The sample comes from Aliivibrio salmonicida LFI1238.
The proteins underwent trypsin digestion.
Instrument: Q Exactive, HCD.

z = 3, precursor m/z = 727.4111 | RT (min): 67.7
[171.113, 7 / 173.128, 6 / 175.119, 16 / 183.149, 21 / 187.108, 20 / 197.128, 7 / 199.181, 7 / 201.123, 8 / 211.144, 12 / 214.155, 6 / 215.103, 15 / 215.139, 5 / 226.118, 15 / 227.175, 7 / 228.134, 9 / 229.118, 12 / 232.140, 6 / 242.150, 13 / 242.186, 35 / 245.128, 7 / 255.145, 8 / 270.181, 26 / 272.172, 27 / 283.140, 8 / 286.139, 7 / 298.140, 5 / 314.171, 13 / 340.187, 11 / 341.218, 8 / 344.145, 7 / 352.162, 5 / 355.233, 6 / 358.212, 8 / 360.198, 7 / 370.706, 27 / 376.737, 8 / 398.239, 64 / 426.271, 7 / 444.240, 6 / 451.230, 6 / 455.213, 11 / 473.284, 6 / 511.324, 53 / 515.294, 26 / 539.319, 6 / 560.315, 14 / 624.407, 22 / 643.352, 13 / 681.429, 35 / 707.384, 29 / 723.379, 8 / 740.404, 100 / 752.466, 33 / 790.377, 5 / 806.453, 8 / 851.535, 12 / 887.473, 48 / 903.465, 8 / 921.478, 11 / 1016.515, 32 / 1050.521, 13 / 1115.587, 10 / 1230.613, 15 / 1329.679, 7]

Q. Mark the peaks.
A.
mz,ion
175.119,y1+ +R
272.172,y2+ +P
515.294,y5+ +GSV
643.352,y6+ +Q
740.404,y7+ +P
370.706,y7++
887.473,y8+ +F
444.240,y8++
1016.515,y9+ +E
1115.587,y10+ +V
1230.613,y11+ +D
1329.679,y12+ +V
171.113,b1+ +(cam)-I
270.181,b2+ +V
398.239,b3+ +Q
511.324,b4+ +I
624.407,b5+ +I
681.429,b6+ +G
752.466,b7+ +A
851.535,b8+ +V
255.145,y2-NH3+
723.379,y7-NH3+
242.186,a2+
187.108,int SV
197.128,int VP
199.181,int II-CO
201.123,int VE-CO
214.155,int QI-CO
215.103,int VD
226.118,int PQ
227.175,int II
228.134,int VQ
229.118,int VE
242.150,int QI
245.128,int FP
283.140,int PQG
314.171,int VVD
341.218,int VQI
344.145,int DVE
355.233,int QII

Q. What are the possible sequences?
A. (cam)-IVQIIGAVVDVEFPQGSVPR 90%

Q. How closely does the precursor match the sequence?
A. The m/z calculates to 727.4073, so the error is +5.2 ppm.

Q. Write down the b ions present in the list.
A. b1, b2, b3, b4, b5, b6, b7 and b8.

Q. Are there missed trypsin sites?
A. Zero.